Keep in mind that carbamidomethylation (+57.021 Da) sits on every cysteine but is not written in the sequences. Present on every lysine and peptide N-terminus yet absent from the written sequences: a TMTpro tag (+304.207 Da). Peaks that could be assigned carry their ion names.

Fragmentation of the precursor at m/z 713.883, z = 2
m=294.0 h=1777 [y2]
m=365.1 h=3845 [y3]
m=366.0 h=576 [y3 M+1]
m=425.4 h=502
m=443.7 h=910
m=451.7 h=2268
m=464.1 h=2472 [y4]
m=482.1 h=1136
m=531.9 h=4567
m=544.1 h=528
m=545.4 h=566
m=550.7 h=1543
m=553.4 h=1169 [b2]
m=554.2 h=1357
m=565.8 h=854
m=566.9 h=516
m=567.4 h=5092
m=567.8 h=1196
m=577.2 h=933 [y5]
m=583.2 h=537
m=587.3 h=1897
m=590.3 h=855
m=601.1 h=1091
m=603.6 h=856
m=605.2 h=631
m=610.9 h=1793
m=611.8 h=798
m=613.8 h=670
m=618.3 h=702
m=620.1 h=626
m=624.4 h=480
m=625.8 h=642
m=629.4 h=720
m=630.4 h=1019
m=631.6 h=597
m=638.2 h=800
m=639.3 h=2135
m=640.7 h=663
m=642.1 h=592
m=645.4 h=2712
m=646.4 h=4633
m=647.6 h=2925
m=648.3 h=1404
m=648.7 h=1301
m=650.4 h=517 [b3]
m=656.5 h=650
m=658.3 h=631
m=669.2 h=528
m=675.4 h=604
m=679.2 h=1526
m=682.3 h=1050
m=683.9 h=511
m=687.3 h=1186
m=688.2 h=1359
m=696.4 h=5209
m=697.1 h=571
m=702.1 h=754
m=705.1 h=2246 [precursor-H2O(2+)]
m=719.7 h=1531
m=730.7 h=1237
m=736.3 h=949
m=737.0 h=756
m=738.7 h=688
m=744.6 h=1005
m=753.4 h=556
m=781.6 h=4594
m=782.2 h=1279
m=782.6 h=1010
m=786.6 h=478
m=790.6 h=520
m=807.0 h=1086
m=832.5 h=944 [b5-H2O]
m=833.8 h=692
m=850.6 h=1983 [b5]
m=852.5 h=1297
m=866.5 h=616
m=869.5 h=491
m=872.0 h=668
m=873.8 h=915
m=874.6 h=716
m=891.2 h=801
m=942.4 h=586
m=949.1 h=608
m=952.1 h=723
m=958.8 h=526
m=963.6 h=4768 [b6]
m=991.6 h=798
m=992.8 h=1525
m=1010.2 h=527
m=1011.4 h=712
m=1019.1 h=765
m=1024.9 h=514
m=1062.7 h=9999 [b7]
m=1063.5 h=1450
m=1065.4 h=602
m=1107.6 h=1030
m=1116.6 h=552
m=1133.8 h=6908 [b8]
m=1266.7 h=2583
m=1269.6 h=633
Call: TFPSLLVACD
Confidence in the match: 99%
Formula: C58[13C]7H104N12[15N]2O19S; Matched intensity: 27%; Bonds covered: 6 of 9; Observed mass: 1425.751 Da; Cleavage: one end was not made by the enzyme; Residues the ladder does not order: T1-F2, S4-L5, C9-D10

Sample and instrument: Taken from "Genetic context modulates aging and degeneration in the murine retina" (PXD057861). Organism(s): Mus musculus. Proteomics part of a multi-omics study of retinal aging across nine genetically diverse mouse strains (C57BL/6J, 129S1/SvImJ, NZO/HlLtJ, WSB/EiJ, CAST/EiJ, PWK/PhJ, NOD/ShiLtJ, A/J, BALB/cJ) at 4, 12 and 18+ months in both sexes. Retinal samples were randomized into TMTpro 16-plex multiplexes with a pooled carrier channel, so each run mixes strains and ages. The proteins underwent trypsin digestion. Instrument: Orbitrap Eclipse; fragmentation: CID. Fragments were measured at unit resolution, so match them within 0.5 m/z.